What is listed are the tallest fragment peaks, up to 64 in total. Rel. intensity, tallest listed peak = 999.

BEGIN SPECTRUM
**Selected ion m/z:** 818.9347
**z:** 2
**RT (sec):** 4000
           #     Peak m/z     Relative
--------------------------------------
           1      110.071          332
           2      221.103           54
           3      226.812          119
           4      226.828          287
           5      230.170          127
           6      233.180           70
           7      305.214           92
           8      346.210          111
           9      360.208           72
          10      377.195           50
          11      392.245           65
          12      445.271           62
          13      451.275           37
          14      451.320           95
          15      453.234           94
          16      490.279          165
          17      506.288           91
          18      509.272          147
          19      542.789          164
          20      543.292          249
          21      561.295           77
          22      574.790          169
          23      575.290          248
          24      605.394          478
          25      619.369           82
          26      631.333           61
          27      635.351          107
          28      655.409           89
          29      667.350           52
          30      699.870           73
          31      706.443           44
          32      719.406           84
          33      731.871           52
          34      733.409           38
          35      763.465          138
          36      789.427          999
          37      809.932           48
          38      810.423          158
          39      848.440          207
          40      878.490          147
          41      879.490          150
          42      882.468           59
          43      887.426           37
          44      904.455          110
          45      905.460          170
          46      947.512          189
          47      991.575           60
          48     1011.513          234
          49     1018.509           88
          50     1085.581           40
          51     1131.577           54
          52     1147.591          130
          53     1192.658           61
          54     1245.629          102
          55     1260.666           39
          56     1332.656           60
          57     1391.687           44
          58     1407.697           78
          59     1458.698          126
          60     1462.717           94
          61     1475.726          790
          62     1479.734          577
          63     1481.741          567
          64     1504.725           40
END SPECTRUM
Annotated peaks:
* 377.20 = y3+ +MAR
* 490.28 = y4+ +L
* 789.43 = y7+ +GIE
* 904.46 = y8+ +D
* 1131.58 = y10+ +LN
* 1245.63 = y11+ +N
* 392.25 = b1+ +[TMTpro]-S
* 506.29 = b2+ +N
* 619.37 = b3+ +L
* 733.41 = b4+ +N
* 848.44 = b5+ +D
* 905.46 = b6+ +G
* 1147.59 = b8+ +IE
* 1260.67 = b9+ +L
* 887.43 = y8-NH3+
* 809.93 = p-H2O++
* 810.42 = p-NH3++
* 305.21 = whole tag
Suggested sequence: [TMTpro]-SNLNDGIELMAR
Confidence: very strong
Competing matches: none close
PTMs: a TMTpro tag on the N-terminus; Molecular formula: C62[13C]7H118N18[15N]2O23S; Monoisotopic mass: 1635.8575 Da; Mass error: -1.6 ppm; Precursor neutral mass: 1635.855 Da

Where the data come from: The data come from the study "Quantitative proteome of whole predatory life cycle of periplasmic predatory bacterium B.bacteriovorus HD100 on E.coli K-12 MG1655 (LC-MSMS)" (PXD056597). Biological source: Bdellovibrio bacteriovorus HD100. Conditions of this sample: strain: HD100 and K-12 MG1655; material: cell pellet; genotype: wild type; medium: Ca/HEPES buffer. Proteolysis was carried out with trypsin. Recorded on Orbitrap Fusion Lumos.